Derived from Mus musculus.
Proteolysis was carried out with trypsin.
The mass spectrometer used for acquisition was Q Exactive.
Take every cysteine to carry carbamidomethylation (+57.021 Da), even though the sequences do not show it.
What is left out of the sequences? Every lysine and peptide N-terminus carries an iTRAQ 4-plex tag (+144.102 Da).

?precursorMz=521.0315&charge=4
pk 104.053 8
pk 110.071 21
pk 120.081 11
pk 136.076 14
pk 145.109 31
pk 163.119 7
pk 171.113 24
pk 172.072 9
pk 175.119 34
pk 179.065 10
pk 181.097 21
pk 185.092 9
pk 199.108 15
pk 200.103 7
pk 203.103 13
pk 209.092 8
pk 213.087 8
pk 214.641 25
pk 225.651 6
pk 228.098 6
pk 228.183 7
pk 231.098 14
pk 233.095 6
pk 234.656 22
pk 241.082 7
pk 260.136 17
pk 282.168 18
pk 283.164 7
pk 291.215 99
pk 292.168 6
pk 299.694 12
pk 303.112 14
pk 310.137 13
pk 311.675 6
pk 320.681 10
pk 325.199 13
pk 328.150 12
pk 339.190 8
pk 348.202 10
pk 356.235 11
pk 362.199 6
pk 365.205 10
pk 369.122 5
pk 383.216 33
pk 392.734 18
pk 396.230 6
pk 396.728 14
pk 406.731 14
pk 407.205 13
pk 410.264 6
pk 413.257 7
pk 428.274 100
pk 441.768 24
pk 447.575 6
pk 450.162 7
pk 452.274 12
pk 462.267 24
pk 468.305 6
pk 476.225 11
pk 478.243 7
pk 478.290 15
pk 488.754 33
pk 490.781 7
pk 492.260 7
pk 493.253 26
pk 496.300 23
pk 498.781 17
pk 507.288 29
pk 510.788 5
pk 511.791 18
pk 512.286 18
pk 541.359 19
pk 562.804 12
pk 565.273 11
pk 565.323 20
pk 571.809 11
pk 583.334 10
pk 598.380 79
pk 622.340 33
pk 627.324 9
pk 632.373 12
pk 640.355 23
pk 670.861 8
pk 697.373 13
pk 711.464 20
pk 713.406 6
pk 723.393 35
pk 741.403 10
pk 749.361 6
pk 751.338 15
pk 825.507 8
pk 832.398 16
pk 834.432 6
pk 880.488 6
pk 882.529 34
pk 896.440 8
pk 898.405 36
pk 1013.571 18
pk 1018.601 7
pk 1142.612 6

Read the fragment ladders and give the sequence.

The precursor is at m/z 521.0315, its charge is 4+, and its neutral mass is 2080.097 Da.

We read the y series from the C-terminus, starting from water plus a proton (19.018):
y1 291.215: +272.197 = K(+144.10)
y2 428.274: +137.059 = H
y3 541.359: +113.085 = L/I
y4 598.380: +57.021 = G
y5 711.464: +113.084 = L/I
y6 825.507: +114.043 = N
y7 882.529: +57.022 = G
y8 1013.571: +131.042 = M
y9 1142.612: +129.041 = E
Last y -> MH+ (whole peptide): 938.49 = a gap, left open

The b ions, taken from the N-terminus, build up from a proton (1.007):
b1 282.168: +281.161 = H with the terminal +144.10
b2 383.216: +101.048 = T
b3 496.300: +113.084 = L/I
b4 583.334: +87.034 = S
b5 640.355: +57.021 = G
b6 741.403: +101.048 = T

Between the cleavages of b 741.403 and y 1142.612, by the precursor mass: 198.10 = maybe P + T; order not shown

Together the steps give HTLSGT[198.10 Da]EMGNLGLHK, with each open stretch written as its mass. Leu and Ile weigh the same, so both are written L.

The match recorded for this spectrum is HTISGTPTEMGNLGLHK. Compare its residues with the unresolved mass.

198.10: PT, 198.100 by calculation
The whole peptide comes to 2080.098 Da, against 2080.097 measured.

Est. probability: 0.99
Peaks accounted for: y1 +K at 291.215, y2 +H at 428.274, y2++ at 214.641, y3 +L at 541.359, y4 +G at 598.380, y4++ at 299.694, y5 +L at 711.464, y5++ at 356.235, y6 +N at 825.507, y6++ at 413.257, y7 +G at 882.529, y7++ at 441.768, y8 +M at 1013.571, y8++ at 507.288, y9 +E at 1142.612, y9++ at 571.809, y10++ +T at 622.340, y11++ +P at 670.861, y11+++ at 447.575, b1 +H at 282.168, b2 +T at 383.216, b3 +I at 496.300, b4 +S at 583.334, b4++ at 292.168, b5 +G at 640.355, b5++ at 320.681, b6 +T at 741.403, y2-H2O at 410.264, y9-H2O++ at 562.804, b2-H2O at 365.205, b3-H2O at 478.290, b4-H2O at 565.323, b4-H2O++ at 283.164, b5-H2O++ at 311.675, b6-H2O at 723.393, b6-H2O++ at 362.199, a3 at 468.305, a6 at 713.406, int LG at 171.113, int GN at 172.072, int TP-H2O at 181.097, int TP at 199.108, int TE-CO at 203.103, int TE-H2O at 213.087, int TE at 231.098, int MGN at 303.112, int PTE at 328.150, M immonium at 104.053, H immonium at 110.071, tag ion at 145.109